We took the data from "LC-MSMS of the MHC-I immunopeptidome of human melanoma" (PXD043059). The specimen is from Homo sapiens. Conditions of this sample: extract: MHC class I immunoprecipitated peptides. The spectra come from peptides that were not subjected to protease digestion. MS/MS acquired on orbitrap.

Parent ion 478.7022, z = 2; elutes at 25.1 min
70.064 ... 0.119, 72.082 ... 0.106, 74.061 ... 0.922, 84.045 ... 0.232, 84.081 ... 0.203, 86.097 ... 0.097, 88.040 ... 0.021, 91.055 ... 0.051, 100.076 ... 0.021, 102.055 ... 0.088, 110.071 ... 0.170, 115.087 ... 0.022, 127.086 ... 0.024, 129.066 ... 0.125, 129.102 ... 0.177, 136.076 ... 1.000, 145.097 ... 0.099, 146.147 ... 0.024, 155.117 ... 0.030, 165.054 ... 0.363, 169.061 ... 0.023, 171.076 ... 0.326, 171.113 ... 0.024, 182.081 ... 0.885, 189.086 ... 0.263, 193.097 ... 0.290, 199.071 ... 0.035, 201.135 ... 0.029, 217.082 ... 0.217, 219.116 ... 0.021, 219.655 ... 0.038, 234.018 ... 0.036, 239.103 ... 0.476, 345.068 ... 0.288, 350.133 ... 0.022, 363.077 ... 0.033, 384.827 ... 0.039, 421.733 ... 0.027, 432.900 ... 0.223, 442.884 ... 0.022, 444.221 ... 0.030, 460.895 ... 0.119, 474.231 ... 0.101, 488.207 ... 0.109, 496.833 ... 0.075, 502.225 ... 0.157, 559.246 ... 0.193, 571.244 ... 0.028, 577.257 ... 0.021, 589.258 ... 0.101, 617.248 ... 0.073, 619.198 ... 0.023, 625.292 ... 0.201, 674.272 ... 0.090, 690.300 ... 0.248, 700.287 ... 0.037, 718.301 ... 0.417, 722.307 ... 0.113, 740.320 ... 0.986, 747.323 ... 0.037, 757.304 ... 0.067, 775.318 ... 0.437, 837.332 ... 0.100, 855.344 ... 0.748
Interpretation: TDDRTEGY
Probability: 0.99
Formula: C38H57N11O18; Theoretical neutral mass: 955.3883 Da; Share of listed intensity explained: 68%; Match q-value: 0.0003; Source protein: Zinc transporter ZIP6 (SLC39A6, Q13433); Location: 486-493; Organism: Homo sapiens; Precursor neutral mass: 955.390 Da; Order taken from the database: none
Peak identities: 74.061 = a1, 84.045 = imm. E-H2O, 88.040 = imm. D, 102.055 = imm. E, 136.076 = imm. Y, 182.081 = y1, 189.086 = a2, 199.071 = b2-H2O, 217.082 = b2, 239.103 = y2, 350.133 = y3-H2O, 444.221 = internal-RTEG, 488.207 = b4, 502.225 = internal-DRTE, 571.244 = b5-H2O, 589.258 = b5, 625.292 = y5, 690.300 = a6, 700.287 = b6-H2O, 718.301 = b6, 722.307 = y6-H2O, 740.320 = y6, 747.323 = a7, 757.304 = b7-H2O, 775.318 = b7, 837.332 = y7-H2O, 855.344 = y7